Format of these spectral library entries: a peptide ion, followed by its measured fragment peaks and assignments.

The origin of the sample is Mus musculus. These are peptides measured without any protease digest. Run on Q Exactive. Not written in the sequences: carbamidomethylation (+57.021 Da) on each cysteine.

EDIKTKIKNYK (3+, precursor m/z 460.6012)
101.070 / 1.0%
102.055 / 3.7% = a1
110.072 / 3.8%
120.081 / 5.7%
129.102 / 38.2% = y1-H2O
130.086 / 3.3% = y1-NH3
136.075 / 5.4% = immonium Y
147.113 / 3.7% = y1
175.119 / 1.6%
181.061 / 1.6%
199.071 / 2.1%
201.123 / 2.0%
217.082 / 1.0% = a2
227.066 / 3.1% = b2-H2O
230.150 / 2.1%
242.186 / 2.1%
245.076 / 2.3% = b2
250.119 / 1.0%
310.176 / 1.5% = y2
405.740 / 1.1% = b7-H2O++
423.269 / 1.0%
424.218 / 4.1% = y3
456.297 / 2.0%
502.819 / 1.6% = y8-H2O++
503.312 / 1.8% = y8-NH3++
534.307 / 1.0% = y4-H2O
535.293 / 1.3% = y4-NH3
552.314 / 5.9% = y4
569.292 / 2.3% = b5-H2O
665.399 / 6.5% = y5
697.389 / 2.2% = b6-H2O
793.492 / 2.6% = y6
876.531 / 2.3% = y7-H2O
894.540 / 9.9% = y7
1022.643 / 12.0% = y8
1034.590 / 2.0%
1039.601 / 1.2%
1052.604 / 1.7% = b9-H2O
1117.701 / 1.1% = y9-H2O
1135.721 / 15.8% = y9
1170.638 / 1.2%
1187.675 / 4.7%
1198.642 / 1.2%
1215.673 / 4.7% = b10-H2O
1233.688 / 7.0% = b10
1250.745 / 6.5% = y10
1343.756 / 14.9%
1361.777 / 100.0%
1379.786 / 15.6% = p
1808.094 / 1.4%
Match confidence: 0.99

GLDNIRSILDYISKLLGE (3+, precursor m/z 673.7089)
120.081 / 8.2%
129.102 / 24.9%
130.050 / 11.3% = y1-H2O
136.075 / 63.5% = immonium Y
143.118 / 57.6% = a2
148.060 / 18.7% = y1
170.045 / 10.0%
171.113 / 20.5% = b2
173.129 / 4.9% = int SI-CO
185.091 / 7.4%
187.071 / 7.2% = y2-H2O
201.123 / 5.5% = int SI
205.082 / 32.7% = y2
216.134 / 24.9% = int SK
227.175 / 6.1% = int IL
229.118 / 8.5% = int LD
249.160 / 11.0%
251.103 / 12.7% = int DY-CO
256.128 / 8.7%
279.097 / 7.8% = int DY
286.140 / 7.6% = b3
311.206 / 7.2% = int ISK-H2O
329.218 / 15.6% = int ISK
383.265 / 4.6%
392.180 / 6.2% = int LDY
412.243 / 4.6%
424.290 / 7.6%
431.248 / 6.6% = y4
442.302 / 28.9% = int ISKL
499.324 / 4.1%
549.301 / 6.9% = b10++
554.244 / 3.9%
555.249 / 7.5%
555.387 / 6.9%
559.344 / 17.2% = y5
585.335 / 12.2%
646.376 / 100.0% = y6
669.361 / 6.2% = b6
720.393 / 9.1%
753.932 / 5.8% = y13++
756.401 / 16.9% = b7
759.459 / 42.1% = y7
812.455 / 7.7%
833.471 / 14.6%
841.478 / 37.6%
851.479 / 16.8% = b15++
869.483 / 42.3% = b8
922.529 / 9.1% = y8
924.998 / 13.3% = y16++
925.513 / 8.8%
927.488 / 20.6%
946.545 / 4.1%
982.575 / 11.1% = b9
983.563 / 6.7%
1037.546 / 9.2% = y9
1097.591 / 68.1% = b10
1099.583 / 5.8%
1203.619 / 4.3%
1260.649 / 36.4% = b11
1373.723 / 4.2% = b12
1531.846 / 8.8%
1683.948 / 26.5% = b15-H2O
1702.915 / 20.2%
1815.026 / 5.5% = b16
Match confidence: 0.99

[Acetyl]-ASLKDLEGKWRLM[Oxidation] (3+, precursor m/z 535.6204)
102.055 / 4.3% = immonium E
104.053 / 2.0% = immonium M
110.071 / 5.0%
114.055 / 7.2% = b1
120.081 / 11.3%
129.102 / 38.1%
133.060 / 2.5%
136.075 / 12.4%
156.076 / 3.4%
159.091 / 3.9% = immonium W
166.052 / 3.3% = y1
173.128 / 7.4% = int SL-CO
186.123 / 7.6% = int GK
201.087 / 5.0% = b2
201.123 / 4.1% = int SL
215.138 / 1.7% = y2-CH4SO
235.118 / 7.5%
239.094 / 3.8%
249.160 / 2.8%
253.129 / 6.7%
268.164 / 2.4%
279.137 / 2.3% = y2
281.051 / 2.4%
296.160 / 3.7% = b3-H2O
299.061 / 22.6%
314.170 / 2.2% = b3
333.102 / 3.9%
359.027 / 2.6%
371.721 / 2.3%
375.207 / 2.3% = y5++
415.034 / 7.6%
435.238 / 5.0% = y3
444.245 / 2.4% = int SLKD
453.246 / 2.9%
459.236 / 1.7% = y7-H2O++
468.244 / 2.7% = y7++
486.259 / 2.6%
498.273 / 1.6%
503.106 / 3.4%
508.283 / 1.7%
557.303 / 15.8%
621.315 / 31.3% = y4
632.340 / 2.8%
643.379 / 3.0%
670.379 / 6.0% = b6
742.437 / 3.6% = y6-CH4SO
746.901 / 2.1%
749.413 / 2.1% = y5
806.431 / 30.5% = y6
935.468 / 2.1% = y7
1048.559 / 10.1% = y8
1163.572 / 12.0% = y9
1171.662 / 8.9%
1227.684 / 9.8% = y10-CH4SO
1273.666 / 3.9% = y10-H2O
1291.673 / 36.2% = y10
1326.708 / 2.5% = b11
1404.757 / 7.4% = y11
1427.791 / 9.6% = y12-CH4SO
1473.779 / 3.9% = y12-H2O
1491.790 / 37.2% = y12
1540.846 / 25.4%
1586.824 / 12.9%
1604.842 / 100.0% = p
Match confidence: 0.99

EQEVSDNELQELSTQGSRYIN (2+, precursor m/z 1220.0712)
129.065 / 9.8%
129.102 / 6.1%
204.085 / 10.0%
226.154 / 4.4%
229.117 / 11.9% = y2-NH3
240.096 / 39.1% = b2-H2O
241.080 / 5.0% = b2-NH3
258.107 / 20.4% = b2
352.112 / 9.8%
357.176 / 4.1% = int QEV
369.138 / 57.8% = b3-H2O
387.148 / 28.1% = b3
440.213 / 11.4%
446.152 / 5.3% = int SDNE
464.219 / 5.0%
468.210 / 20.0% = b4-H2O
486.219 / 4.7% = b4
555.237 / 6.3% = b5-H2O
565.304 / 11.8% = y4
652.338 / 5.6% = y5
709.360 / 53.2% = y6
745.415 / 5.8%
767.281 / 4.7%
786.274 / 5.1%
820.388 / 4.7% = y7-NH3
837.420 / 18.7% = y7
893.437 / 5.4%
896.948 / 4.4%
913.344 / 30.9% = b8-H2O
931.360 / 9.1% = b8
938.466 / 25.3% = y8
939.458 / 11.9%
989.467 / 4.6%
1008.460 / 13.6% = y9-NH3
1025.497 / 100.0% = y9
1036.729 / 4.4%
1044.437 / 6.1% = b9
1122.521 / 4.6%
1138.589 / 32.7% = y10
1139.567 / 12.0%
1141.568 / 7.7%
1185.994 / 4.0%
1193.556 / 7.9%
1195.260 / 5.9%
1215.313 / 6.7%
1250.566 / 9.3%
1267.623 / 29.4% = y11
1282.578 / 4.0%
1286.944 / 5.5%
1287.273 / 8.0%
1287.602 / 12.6%
1301.519 / 11.3%
1320.604 / 5.5%
1378.637 / 10.7% = y12-NH3
1395.668 / 50.0% = y12
1409.683 / 4.1%
1508.769 / 17.7% = y13
1509.746 / 11.1%
1751.828 / 4.3% = y15
1936.844 / 9.7%
1953.870 / 25.8%
2429.102 / 14.4%
2438.102 / 81.2%
2440.039 / 20.6%
Match confidence: 0.99